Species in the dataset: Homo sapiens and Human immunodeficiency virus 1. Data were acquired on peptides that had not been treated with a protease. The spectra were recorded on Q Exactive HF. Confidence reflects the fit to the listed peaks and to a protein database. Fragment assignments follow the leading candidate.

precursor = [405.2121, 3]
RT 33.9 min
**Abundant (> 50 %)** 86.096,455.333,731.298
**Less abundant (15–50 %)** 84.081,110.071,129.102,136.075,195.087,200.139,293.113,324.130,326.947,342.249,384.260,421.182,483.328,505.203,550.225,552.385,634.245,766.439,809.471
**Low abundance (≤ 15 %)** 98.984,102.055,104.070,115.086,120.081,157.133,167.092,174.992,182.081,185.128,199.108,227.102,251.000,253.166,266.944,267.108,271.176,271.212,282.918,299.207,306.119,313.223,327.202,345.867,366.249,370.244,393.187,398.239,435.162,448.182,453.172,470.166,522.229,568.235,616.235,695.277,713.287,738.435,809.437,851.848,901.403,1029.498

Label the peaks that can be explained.
- 182.081: y1
- 448.182: y3
- 505.203: y4
- 634.245: y5
- 731.298: y6
- 901.403: y8
- 1029.498: y9
- 185.128: b2
- 313.223: b3
- 384.260: b4
- 483.328: b5
- 766.439: b8
- 293.113: y2-H2O
- 616.235: y5-H2O
- 713.287: y6-H2O
- 366.249: b4-H2O
- 157.133: a2
- 455.333: a5
- 167.092: internal-GH-CO
- 195.087: internal-GH
- 199.108: internal-PE-CO
- 200.139: internal-AK
- 227.102: internal-PE
- 267.108: internal-HE
- 271.176: internal-AKA
- 299.207: internal-KAV
- 306.119: internal-EGH-H2O
- 324.130: internal-EGH
- 370.244: internal-AKAV
- 421.182: internal-PEGH
- 453.172: internal-EGHE
- 550.225: internal-PEGHE
- 84.081: imm. K-NH3
- 86.096: imm. L/I
- 102.055: imm. E
- 110.071: imm. H
- 136.075: imm. Y

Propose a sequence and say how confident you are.
LAKAVPEGHEY
Chance of being right: 99%
Not ruled out: nothing close